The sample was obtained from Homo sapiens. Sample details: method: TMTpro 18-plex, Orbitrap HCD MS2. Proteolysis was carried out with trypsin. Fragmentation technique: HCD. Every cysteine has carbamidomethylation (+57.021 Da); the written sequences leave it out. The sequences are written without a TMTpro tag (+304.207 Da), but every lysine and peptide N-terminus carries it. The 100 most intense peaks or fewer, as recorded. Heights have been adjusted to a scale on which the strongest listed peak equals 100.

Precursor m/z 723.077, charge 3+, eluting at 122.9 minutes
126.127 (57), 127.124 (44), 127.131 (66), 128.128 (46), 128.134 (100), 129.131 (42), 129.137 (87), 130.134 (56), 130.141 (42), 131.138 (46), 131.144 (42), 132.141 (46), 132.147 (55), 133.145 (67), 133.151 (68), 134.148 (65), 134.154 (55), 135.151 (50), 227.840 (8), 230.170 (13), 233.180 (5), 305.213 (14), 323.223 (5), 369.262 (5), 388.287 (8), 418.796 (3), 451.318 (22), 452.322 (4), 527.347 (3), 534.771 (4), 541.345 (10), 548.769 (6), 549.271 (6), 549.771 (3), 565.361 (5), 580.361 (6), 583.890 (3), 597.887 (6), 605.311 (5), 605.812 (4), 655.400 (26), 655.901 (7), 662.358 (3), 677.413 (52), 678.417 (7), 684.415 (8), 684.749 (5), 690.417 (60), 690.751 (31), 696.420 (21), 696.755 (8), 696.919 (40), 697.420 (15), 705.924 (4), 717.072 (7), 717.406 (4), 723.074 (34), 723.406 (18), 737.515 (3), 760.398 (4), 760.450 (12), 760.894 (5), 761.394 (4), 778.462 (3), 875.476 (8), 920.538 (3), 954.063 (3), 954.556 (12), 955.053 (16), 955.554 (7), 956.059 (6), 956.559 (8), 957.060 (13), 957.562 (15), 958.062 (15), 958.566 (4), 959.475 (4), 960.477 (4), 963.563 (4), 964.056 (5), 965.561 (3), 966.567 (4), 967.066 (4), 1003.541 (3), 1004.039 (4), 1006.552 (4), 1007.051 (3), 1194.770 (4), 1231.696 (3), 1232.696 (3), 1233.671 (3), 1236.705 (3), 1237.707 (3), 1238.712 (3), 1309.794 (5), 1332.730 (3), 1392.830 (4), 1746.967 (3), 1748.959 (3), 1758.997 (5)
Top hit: KVSGTLDT[Phospho]PEK
Estimated confidence: very high
Lower-ranked matches: none
PTMs: phosphorylation on T8; Formula: C74[13C]21H163N16[15N]6O31P; Calculated mass: 2166.2119 Da; From protein: MKI67 FHA domain-interacting nucleolar phosphoprotein (NIFK, Q9BYG3); Residues: 216-226; Taxon: Homo sapiens; Measured neutral mass: 2166.209 Da
Peak annotations: [(128.13, "tag reporter"), (129.14, "tag reporter"), (133.15, "tag reporter"), (133.15, "tag reporter"), (127.13, "tag reporter"), (134.15, "tag reporter"), (690.42, "prec-H3PO4+++"), (126.13, "tag reporter"), (130.13, "tag reporter"), (132.15, "tag reporter"), (134.15, "tag reporter"), (677.41, "y3"), (135.15, "tag reporter"), (131.14, "tag reporter"), (132.14, "tag reporter"), (128.13, "tag reporter"), (127.12, "tag reporter"), (130.14, "tag reporter"), (131.14, "tag reporter"), (129.13, "tag reporter"), (696.92, "b8-H3PO4++"), (723.07, "prec+++"), (690.75, "prec-H3PO4+++ M+1"), (655.40, "b7++"), (451.32, "y1"), (723.41, "prec+++ M+1"), (697.42, "b8-H3PO4++ M+1"), (305.21, "cleaved tag"), (760.45, "y4-H3PO4"), (541.35, "b5++"), (875.48, "y5-H3PO4"), (717.07, "prec-H2O+++"), (655.90, "b7++ M+1"), (678.42, "y3 M+1"), (580.36, "y2"), (597.89, "b6++"), (369.26, "b1++"), (1309.79, "b7"), (1392.83, "b8-H3PO4"), (452.32, "y1 M+1"), (534.77, "y6-H2O++"), (1194.77, "b6"), (717.41, "prec-H2O+++ M+1"), (737.52, "b1"), (418.80, "b2++"), (1332.73, "y10-H3PO4"), (1233.67, "y9-H3PO4")]